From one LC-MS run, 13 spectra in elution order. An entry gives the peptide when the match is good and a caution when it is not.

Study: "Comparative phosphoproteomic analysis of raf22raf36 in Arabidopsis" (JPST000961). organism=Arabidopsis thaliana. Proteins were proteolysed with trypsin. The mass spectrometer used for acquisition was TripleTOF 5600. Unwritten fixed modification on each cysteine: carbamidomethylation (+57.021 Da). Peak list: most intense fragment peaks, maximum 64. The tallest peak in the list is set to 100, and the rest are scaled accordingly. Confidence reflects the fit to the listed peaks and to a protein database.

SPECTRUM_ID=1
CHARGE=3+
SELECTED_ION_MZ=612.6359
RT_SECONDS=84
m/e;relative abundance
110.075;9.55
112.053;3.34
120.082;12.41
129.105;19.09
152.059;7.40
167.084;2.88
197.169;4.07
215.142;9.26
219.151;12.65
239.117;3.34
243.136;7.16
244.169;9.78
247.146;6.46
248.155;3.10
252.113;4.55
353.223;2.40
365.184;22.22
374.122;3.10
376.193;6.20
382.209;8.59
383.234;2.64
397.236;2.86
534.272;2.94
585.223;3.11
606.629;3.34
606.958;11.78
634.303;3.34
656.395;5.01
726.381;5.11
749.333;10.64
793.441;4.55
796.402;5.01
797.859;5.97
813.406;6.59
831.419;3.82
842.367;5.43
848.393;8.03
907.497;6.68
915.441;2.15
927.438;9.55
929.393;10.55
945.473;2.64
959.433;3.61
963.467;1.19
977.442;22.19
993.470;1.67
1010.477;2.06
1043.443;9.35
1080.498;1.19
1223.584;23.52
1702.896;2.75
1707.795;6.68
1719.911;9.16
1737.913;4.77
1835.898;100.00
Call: KLEIATHNSGSLSSS(+79.97)PK
Probability: 0.60
Other contenders: KLEIATHNSGSLS(+79.97)SSPK (prob. 0.20); KLEIATHNSGSLSS(+79.97)SPK (prob. 0.15)
Fragment ions for the first candidate: 244.169 y2, 353.223 b3-H2O, 397.236 b7^2, 585.223 y5, 606.629 parent-H2O^3, 606.958 parent-NH3^3, 656.395 b6, 796.402 b16-H3PO4^2, 797.859 y15^2, 831.419 y9-H3PO4, 842.367 y8, 907.497 b8, 929.393 y9, 945.473 y10-H3PO4, 1043.443 y10, 1707.795 y16, 1835.898 parent

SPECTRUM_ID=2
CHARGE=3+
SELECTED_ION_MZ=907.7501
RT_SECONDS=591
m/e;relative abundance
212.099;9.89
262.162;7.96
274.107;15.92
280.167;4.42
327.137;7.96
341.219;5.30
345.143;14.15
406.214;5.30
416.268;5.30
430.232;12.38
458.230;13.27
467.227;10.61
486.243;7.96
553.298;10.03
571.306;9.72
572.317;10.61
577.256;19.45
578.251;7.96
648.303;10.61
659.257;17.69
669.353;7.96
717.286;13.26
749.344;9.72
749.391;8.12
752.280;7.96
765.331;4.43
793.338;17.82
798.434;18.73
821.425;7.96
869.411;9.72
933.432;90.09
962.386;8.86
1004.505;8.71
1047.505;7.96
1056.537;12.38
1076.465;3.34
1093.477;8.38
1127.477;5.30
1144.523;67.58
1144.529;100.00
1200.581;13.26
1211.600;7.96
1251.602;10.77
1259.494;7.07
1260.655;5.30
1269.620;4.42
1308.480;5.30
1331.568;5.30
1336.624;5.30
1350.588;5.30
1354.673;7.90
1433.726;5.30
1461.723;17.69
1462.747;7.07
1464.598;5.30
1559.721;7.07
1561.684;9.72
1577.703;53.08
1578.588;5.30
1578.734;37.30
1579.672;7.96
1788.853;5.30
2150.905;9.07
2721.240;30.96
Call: SDAALLNLEEGSS(+79.97)PIPNPSTAAEDSR
Probability: 0.95
Elemental formula: C109H178N31O48P
Cleavages seen: 14 of 25
Fragment ions: 274.107 b3, 341.219 internal LLN, 345.143 b4, 430.232 a5, 458.230 b5, 553.298 b6-H2O, 571.306 b6, 577.256 y5, 648.303 y6, 749.344 y7, 798.434 b8, 933.432 y9, 962.386 y18^2, 1056.537 b10, 1127.477 y11-NH3, 1144.523 y11, 1200.581 b12, 1269.620 b13-H3PO4, 1336.624 y13-H2O, 1354.673 y13, 1464.598 b14, 1559.721 b15-H2O, 1577.703 b15, 2150.905 y20, 2721.240 parent

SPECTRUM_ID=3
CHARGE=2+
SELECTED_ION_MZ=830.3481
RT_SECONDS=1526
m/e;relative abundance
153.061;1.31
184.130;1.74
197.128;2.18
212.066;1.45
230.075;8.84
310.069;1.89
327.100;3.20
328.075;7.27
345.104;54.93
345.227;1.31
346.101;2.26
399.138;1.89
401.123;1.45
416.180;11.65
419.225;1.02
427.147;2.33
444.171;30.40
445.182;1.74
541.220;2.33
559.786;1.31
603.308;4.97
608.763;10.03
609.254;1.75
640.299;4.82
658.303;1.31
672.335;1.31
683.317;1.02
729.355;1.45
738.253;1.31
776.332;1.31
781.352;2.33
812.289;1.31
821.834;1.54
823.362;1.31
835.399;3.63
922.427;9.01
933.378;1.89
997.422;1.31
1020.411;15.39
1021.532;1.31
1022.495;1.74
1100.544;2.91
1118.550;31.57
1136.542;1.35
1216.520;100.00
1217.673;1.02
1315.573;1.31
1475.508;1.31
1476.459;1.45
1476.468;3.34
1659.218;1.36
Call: DNDVPVSYS(+79.97)GSGGPTK
Probability: 0.90
Elemental formula: C66H103N18O30P
Cleavages seen: 7 of 15
Fragment ions: 197.128 internal VP, 212.066 b2-H2O, 230.075 b2, 327.100 b3-H2O, 328.075 b3-NH3, 345.104 b3, 416.180 a4, 427.147 b4-NH3, 444.171 b4, 541.220 b5, 559.786 y12-H3PO4^2, 603.308 y7, 608.763 y12^2, 640.299 b6, 658.303 y13^2, 672.335 y8-H3PO4, 781.352 parent-H3PO4^2, 821.834 parent-NH3^2, 835.399 y9-H3PO4, 922.427 y10-H3PO4, 933.378 y9, 1020.411 y10, 1118.550 y12-H3PO4, 1216.520 y12, 1315.573 y13

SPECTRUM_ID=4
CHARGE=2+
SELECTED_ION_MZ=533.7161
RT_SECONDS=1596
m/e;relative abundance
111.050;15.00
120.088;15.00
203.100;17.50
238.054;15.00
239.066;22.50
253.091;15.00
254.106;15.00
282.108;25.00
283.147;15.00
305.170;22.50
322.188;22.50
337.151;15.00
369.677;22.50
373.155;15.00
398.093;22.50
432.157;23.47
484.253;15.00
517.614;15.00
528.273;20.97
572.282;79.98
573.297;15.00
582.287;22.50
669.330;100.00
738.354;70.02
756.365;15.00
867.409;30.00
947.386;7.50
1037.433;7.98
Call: TES(+79.97)PSYFR
Probability: 0.75
Other contenders: T(+79.97)ESPSYFR (prob. 0.20)
Fragment ions for the first candidate: 203.100 a2, 322.188 y2, 369.677 y6-H3PO4^2, 398.093 b3, 572.282 y4, 669.330 y5, 738.354 y6-H3PO4, 867.409 y7-H3PO4

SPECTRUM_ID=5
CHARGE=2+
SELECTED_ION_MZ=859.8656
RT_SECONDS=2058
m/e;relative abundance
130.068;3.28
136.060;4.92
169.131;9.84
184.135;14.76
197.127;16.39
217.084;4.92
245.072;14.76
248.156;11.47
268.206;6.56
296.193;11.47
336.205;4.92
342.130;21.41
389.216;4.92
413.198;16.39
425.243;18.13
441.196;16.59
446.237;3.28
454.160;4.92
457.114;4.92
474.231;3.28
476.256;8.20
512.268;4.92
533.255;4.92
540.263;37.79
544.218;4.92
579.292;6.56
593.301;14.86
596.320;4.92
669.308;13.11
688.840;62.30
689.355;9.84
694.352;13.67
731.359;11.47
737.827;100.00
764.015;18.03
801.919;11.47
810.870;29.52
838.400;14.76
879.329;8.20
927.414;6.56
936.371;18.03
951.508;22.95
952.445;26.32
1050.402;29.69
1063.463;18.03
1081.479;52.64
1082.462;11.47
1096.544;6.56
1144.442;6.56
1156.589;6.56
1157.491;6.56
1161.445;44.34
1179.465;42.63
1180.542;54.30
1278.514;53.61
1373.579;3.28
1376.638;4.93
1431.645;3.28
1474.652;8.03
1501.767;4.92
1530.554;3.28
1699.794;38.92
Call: DEPVVENGSTFS(+79.97)ETK
Probability: 0.65
Other contenders: DEPVVENGSTFSET(+79.97)K (prob. 0.20)
Fragment ions for the first candidate: 197.127 internal PV, 217.084 a2, 245.072 b2, 248.156 y2, 342.130 b3, 441.196 b4, 512.268 a5, 540.263 b5, 593.301 y5-H3PO4, 669.308 b6, 688.840 y13-H3PO4^2, 694.352 y6-H3PO4, 737.827 y13^2, 810.870 parent-H3PO4^2, 838.400 y8-H3PO4, 927.414 b9, 936.371 y8, 952.445 y9-H3PO4, 1050.402 y9, 1081.479 y10-H3PO4, 1157.491 b11-H2O, 1161.445 y10-H2O, 1179.465 y10, 1180.542 y11-H3PO4, 1278.514 y11, 1373.579 b13-H3PO4, 1474.652 y13

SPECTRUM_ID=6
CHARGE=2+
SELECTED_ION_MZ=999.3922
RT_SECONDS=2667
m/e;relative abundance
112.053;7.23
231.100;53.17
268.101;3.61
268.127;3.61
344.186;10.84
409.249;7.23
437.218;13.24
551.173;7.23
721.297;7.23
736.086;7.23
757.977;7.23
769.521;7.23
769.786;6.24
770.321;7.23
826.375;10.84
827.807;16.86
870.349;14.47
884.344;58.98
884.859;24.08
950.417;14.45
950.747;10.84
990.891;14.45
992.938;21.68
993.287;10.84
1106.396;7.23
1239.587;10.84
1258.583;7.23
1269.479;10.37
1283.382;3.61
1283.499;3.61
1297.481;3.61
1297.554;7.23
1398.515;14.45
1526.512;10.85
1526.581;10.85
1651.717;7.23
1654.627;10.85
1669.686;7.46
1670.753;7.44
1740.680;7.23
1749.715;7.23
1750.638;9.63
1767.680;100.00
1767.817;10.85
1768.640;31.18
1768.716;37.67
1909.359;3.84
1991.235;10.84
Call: IGHESSENGDY(+79.97)EQQIPD
Probability: 0.45
Other contenders: IGHESS(+79.97)ENGDYEQQIPD (prob. 0.05); IGHES(+79.97)SENGDYEQQIPD (prob. 0.05)
Fragment ions for the first candidate: 231.100 y2, 344.186 y3, 437.218 b4, 827.807 b14^2, 884.344 b15^2, 950.417 parent-H3PO4^2, 990.891 parent-NH3^2, 1398.515 b12, 1526.581 b13, 1654.627 b14, 1749.715 b15-H2O, 1750.638 b15-NH3, 1767.680 b15

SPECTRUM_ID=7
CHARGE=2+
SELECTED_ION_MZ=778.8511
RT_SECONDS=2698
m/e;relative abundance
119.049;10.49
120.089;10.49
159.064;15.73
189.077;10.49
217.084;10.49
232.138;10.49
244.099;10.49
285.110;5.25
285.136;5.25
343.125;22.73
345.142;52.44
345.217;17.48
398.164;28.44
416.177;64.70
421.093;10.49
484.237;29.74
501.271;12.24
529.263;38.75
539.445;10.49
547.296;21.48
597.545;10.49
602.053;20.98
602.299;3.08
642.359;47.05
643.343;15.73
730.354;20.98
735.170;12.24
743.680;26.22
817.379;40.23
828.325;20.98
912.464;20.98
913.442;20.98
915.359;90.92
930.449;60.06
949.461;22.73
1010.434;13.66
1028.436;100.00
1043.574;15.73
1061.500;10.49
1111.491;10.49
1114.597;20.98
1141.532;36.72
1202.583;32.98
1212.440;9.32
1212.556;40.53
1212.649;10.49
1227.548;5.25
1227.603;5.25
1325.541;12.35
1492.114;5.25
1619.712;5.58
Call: TDQAILSNS(+79.97)SDLGR
Probability: 0.90
Other contenders: TDQAILSNSS(+79.97)DLGR (prob. 0.05)
Elemental formula: C59H102N19O28P
Cleavages seen: 8 of 13
Fragment ions for the first candidate: 217.084 b2, 232.138 y2, 345.142 b3, 398.164 b4-H2O, 416.177 b4, 501.271 a5, 529.263 b5, 642.359 b6, 730.354 y7-H3PO4, 817.379 y8-H3PO4, 828.325 y7, 915.359 y8, 930.449 y9-H3PO4, 1010.434 b9, 1028.436 y9, 1114.597 y11-H3PO4, 1141.532 y10, 1212.556 y11, 1227.603 b12-H3PO4, 1325.541 b12

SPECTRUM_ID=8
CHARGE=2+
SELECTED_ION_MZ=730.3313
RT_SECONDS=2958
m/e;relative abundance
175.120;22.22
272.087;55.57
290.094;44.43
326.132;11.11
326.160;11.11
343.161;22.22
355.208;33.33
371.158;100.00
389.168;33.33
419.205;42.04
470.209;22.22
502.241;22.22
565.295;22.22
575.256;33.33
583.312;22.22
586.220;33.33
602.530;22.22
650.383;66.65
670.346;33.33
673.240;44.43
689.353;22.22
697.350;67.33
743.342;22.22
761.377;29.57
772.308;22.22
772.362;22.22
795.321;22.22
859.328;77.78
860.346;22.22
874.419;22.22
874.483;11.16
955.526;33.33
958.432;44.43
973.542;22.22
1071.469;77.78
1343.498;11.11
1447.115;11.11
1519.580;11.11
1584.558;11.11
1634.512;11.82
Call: DSSVLVSVSS(+79.97)PM(+15.99)R
Probability: 0.85
Other contenders: DSSVLVSVS(+79.97)SPM(+15.99)R (prob. 0.10)
Elemental formula: C56H99N16O25PS
Cleavages seen: 8 of 12
Fragment ions for the first candidate: 175.120 y1, 272.087 b3-H2O, 290.094 b3, 355.208 y3-CH4SO, 371.158 b4-H2O, 389.168 b4, 419.205 y3, 502.241 b5, 575.256 y5-H3PO4, 583.312 b6-H2O, 670.346 b7-H2O, 673.240 y5, 772.308 y6, 859.328 y7, 1071.469 y9

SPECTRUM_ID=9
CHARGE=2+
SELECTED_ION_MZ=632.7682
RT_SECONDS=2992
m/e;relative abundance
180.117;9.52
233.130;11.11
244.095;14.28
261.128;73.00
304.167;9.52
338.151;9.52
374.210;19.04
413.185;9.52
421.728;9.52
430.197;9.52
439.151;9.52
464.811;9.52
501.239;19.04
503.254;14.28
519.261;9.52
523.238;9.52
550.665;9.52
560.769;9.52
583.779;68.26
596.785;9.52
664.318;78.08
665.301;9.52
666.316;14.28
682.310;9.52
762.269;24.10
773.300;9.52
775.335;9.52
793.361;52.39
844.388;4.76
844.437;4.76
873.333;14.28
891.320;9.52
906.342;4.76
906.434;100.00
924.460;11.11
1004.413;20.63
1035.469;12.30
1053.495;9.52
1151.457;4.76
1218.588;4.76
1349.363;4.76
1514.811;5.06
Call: LM(+15.99)LEYAGS(+79.97)ER
Probability: 0.99
Elemental formula: C50H82N13O21PS
Cleavages seen: 6 of 9
Fragment ions: 233.130 a2, 261.128 b2, 304.167 y2, 374.210 b3, 430.197 y4-H3PO4, 501.239 y5-H3PO4, 503.254 b4, 583.779 parent-H3PO4^2, 664.318 y6-H3PO4, 666.316 b5, 762.269 y6, 793.361 y7-H3PO4, 891.320 y7, 906.434 y8-H3PO4, 1004.413 y8, 1151.457 y9

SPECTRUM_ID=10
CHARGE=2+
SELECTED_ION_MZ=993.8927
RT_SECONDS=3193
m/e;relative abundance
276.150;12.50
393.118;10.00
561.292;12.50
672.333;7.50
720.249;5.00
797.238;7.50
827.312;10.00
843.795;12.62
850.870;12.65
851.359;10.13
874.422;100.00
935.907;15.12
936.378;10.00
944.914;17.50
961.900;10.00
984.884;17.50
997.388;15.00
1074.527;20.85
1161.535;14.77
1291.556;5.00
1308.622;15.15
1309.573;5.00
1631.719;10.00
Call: STS(+79.97)CYM(+15.99)SSLPSEAVDEK
Probability: 0.50
Other contenders: S(+79.97)TSCYM(+15.99)SSLPSEAVDEK (prob. 0.15); ST(+79.97)SCYM(+15.99)SSLPSEAVDEK (prob. 0.10); STSCYM(+15.99)S(+79.97)SLPSEAVDEK (prob. 0.05)
Fragment ions for the first candidate: 276.150 y2, 561.292 y5, 672.333 y6-H2O, 850.870 y15-H3PO4^2, 874.422 y8, 944.914 parent-H3PO4^2, 961.900 parent-CH4SO^2, 984.884 parent-H2O^2, 1074.527 y10, 1291.556 y12-NH3, 1308.622 y12, 1631.719 y14

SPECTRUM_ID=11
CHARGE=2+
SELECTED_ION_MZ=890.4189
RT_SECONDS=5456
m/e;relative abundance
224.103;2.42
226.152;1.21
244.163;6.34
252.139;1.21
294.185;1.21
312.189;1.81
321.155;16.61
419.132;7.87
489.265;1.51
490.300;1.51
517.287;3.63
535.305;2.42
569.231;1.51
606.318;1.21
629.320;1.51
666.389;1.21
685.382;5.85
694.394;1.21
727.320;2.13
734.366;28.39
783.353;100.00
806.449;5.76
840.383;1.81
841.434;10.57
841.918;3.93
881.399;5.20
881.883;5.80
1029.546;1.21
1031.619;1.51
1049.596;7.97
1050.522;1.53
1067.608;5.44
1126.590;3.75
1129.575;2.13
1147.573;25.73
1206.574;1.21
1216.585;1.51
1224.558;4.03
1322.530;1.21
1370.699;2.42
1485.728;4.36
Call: LTPPGS(+79.97)PPILSASGT(+79.97)PK
Probability: 0.65
Other contenders: LTPPGS(+79.97)PPILSAS(+79.97)GTPK (prob. 0.15); LTPPGS(+79.97)PPILS(+79.97)ASGTPK (prob. 0.15)
Fragment ions for the first candidate: 226.152 y2-H2O, 244.163 y2, 312.189 b3, 419.132 internal PPGS(+79.97), 569.231 y5, 629.320 y7-H3PO4, 734.366 y15-H3PO4^2, 783.353 y15^2, 840.383 y8, 841.434 parent-H3PO4^2, 1049.596 y11-H3PO4, 1050.522 y10, 1129.575 y11-H2O, 1147.573 y11, 1216.585 y12-H3PO4

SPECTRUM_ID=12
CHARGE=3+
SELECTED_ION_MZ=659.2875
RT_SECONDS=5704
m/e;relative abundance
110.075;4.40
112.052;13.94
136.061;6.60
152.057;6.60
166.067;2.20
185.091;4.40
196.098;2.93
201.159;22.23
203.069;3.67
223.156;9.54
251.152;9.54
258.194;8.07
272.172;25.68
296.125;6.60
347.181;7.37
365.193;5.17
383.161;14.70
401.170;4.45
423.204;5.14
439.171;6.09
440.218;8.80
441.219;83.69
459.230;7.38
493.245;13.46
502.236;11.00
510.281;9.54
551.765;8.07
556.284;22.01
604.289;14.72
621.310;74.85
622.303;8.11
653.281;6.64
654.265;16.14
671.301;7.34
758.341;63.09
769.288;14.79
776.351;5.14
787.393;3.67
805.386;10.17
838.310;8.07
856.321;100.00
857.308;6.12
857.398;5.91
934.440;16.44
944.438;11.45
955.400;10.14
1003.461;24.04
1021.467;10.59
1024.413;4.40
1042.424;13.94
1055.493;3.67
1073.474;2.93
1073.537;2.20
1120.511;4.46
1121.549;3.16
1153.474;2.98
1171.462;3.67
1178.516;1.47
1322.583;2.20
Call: HLNQQPSESVSDSQS(+79.97)PR
Probability: 0.99
Elemental formula: C76H123N26O34P
Cleavages seen: 12 of 16
Fragment ions: 185.091 internal PS, 223.156 a2, 251.152 b2, 272.172 y2, 347.181 b3-H2O, 365.193 b3, 401.170 internal PSES, 439.171 y3, 493.245 b4, 502.236 b9-H2O^2, 551.765 b10-H2O^2, 556.284 y5-H3PO4, 604.289 b11^2, 621.310 b5, 653.281 parent-H2O^3, 654.265 y5, 671.301 y6-H3PO4, 758.341 y7-H3PO4, 769.288 y6, 787.393 b7-H2O, 805.386 b7, 838.310 y7-H2O, 856.321 y7, 857.398 y8-H3PO4, 934.440 b8, 944.438 y9-H3PO4, 955.400 y8, 1003.461 b9-H2O, 1021.467 b9, 1024.413 y9-H2O, 1042.424 y9, 1073.474 y10-H3PO4, 1171.462 y10, 1322.583 b12

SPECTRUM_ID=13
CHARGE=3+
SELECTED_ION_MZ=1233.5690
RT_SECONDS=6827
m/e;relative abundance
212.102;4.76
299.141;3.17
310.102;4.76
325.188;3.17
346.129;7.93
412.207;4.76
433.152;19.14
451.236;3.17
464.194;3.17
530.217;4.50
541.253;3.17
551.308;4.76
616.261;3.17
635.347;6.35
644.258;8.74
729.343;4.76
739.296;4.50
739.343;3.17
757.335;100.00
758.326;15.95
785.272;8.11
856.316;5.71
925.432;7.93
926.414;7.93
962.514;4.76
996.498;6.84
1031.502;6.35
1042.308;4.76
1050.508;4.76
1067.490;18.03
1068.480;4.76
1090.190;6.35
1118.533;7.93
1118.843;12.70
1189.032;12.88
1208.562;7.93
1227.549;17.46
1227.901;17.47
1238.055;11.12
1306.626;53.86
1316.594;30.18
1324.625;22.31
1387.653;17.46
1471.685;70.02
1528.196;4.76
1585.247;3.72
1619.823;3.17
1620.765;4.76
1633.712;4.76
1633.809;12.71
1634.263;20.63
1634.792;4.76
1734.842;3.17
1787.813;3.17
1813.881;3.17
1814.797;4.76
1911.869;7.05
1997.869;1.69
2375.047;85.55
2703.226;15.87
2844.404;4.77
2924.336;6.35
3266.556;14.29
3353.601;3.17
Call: (+42.01)-SSESPNLPAAAGTVPDNHPPPPPVVTAAEAGSDDS(+79.97)PK
Probability: 0.80
Other contenders: (+42.01)-SSESPNLPAAAGTVPDNHPPPPPVVTAAEAGS(+79.97)DDSPK (prob. 0.10)
Taxon: Arabidopsis thaliana
Fragment ions for the first candidate: 212.102 internal PN, 325.188 internal PNL, 346.129 b3, 433.152 b4, 530.217 b5, 616.261 a6, 644.258 b6, 729.343 a7, 757.335 b7, 758.326 y8-H3PO4, 785.272 y7, 856.316 y8, 925.432 b9, 1067.490 b11, 1118.533 y34^3, 1208.562 b13-NH3, 1227.549 parent-H2O^3, 1227.901 parent-NH3^3, 1306.626 b14-H2O, 1316.594 y26^2, 1324.625 b14, 1387.653 y28^2, 1471.685 y30^2, 1528.196 y31^2, 1585.247 y32^2, 1619.823 y17-H3PO4, 1633.712 b17-NH3, 1787.813 b18, 1813.881 y19-H3PO4, 1814.797 y18, 1911.869 y19, 2375.047 y23, 2703.226 y27, 2844.404 y30-H3PO4, 2924.336 y30-H2O, 3266.556 y33, 3353.601 y34